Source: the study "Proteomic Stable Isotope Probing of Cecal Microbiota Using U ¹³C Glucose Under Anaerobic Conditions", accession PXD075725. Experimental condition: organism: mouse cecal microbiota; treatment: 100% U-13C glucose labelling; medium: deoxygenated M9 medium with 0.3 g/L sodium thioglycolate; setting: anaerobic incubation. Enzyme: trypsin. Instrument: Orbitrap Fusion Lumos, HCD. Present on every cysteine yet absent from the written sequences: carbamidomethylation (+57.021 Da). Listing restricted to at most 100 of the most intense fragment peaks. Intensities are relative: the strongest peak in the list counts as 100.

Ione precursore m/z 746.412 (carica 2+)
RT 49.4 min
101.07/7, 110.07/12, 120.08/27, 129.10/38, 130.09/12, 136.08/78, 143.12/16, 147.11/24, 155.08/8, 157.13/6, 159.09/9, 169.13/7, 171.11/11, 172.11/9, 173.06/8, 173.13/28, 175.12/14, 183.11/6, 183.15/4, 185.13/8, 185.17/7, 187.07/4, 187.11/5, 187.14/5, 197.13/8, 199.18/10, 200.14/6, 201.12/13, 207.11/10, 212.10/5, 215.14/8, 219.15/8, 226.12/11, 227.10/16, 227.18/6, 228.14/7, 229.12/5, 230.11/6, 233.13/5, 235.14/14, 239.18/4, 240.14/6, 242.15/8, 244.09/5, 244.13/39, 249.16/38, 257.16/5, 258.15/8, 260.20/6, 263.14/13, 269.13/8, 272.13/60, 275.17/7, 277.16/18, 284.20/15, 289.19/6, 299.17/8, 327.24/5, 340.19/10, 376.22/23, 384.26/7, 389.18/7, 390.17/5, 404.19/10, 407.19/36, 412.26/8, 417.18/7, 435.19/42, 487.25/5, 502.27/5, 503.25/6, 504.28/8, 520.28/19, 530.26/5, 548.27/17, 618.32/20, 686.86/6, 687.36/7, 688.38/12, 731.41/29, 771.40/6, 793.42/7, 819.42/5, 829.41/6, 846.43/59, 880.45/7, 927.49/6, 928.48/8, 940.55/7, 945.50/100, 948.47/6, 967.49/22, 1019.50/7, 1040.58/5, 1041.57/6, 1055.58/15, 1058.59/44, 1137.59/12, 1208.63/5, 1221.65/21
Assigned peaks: {"y1-H2O": 129.10, "y1-NH3": 130.09, "immonium Y": 136.08, "a2": 143.12, "y1": 147.11, "b2": 171.11, "y2-H2O": 200.14, "y2-NH3": 201.12, "b3": 284.20, "y3": 289.19, "a5": 384.26, "b5": 412.26, "y8": 793.42, "y9": 880.45, "y10": 967.49, "y12": 1137.59, "y13": 1208.63}
Interpretation: GILAGISSGANYVAAK
Confidence: 99%
Also possible: none close
Formula: C66H110N18O21
Backbone bonds with an ion: 9 of 15
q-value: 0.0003
Measured neutral mass: 1490.809 Da